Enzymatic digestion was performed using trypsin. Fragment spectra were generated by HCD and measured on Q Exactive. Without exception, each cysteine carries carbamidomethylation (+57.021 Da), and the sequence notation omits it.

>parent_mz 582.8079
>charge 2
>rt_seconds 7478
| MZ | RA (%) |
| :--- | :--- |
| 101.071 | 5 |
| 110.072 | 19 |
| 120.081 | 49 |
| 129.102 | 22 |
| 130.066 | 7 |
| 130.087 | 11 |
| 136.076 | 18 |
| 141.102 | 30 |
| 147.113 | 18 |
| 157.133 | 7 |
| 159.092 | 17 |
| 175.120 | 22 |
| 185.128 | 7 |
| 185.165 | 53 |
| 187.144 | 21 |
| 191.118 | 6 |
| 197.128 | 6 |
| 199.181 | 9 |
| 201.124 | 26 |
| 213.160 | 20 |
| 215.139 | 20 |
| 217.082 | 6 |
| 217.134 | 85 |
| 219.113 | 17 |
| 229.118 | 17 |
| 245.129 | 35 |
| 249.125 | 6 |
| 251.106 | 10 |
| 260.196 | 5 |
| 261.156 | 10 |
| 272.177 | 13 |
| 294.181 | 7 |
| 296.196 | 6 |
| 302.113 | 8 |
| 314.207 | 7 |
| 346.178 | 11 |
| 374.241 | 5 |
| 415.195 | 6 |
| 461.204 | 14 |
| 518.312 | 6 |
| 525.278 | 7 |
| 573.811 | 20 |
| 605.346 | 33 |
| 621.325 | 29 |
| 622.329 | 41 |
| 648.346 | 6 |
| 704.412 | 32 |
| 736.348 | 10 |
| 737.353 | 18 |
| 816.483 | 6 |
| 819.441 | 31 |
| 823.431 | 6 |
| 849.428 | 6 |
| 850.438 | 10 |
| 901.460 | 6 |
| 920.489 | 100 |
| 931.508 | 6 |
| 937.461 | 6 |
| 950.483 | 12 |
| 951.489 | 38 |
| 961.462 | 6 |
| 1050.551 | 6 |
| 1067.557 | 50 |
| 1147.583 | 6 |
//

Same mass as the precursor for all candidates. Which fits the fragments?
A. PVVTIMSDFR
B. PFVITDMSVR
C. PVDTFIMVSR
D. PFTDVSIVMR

Option D, PFTDVSIVMR.

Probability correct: 0.99
What each peak is:
imm F: 120.081
y1: 175.120
internal-IV-28: 185.165
internal-SI: 201.124
internal-IV: 213.160
internal-TD: 217.082
a2: 217.134
b2: 245.129
internal-FT: 249.125
b3: 346.178
b4: 461.204
y4: 518.312
y9-18^2: 525.278
y5: 605.346
y6: 704.412
y7: 819.441
y8: 920.489
y9: 1067.557